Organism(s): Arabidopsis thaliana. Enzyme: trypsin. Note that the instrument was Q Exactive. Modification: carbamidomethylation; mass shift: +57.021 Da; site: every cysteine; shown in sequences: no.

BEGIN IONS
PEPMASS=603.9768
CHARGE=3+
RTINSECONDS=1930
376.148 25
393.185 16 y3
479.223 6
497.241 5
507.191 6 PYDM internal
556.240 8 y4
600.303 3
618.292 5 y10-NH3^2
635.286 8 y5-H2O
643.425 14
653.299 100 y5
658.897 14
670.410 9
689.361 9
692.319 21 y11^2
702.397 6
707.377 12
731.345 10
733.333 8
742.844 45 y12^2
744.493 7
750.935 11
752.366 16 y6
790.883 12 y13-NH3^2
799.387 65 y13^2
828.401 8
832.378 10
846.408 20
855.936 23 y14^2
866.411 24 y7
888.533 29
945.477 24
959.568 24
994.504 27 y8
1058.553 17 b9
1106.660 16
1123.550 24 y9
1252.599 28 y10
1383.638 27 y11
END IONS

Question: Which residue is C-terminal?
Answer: K (lysine).

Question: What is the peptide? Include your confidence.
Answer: VLLTMEEKNVPYDMK (confident, 99%)

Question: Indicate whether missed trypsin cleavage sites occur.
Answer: Yes, 1; the enzyme did not cut after K8.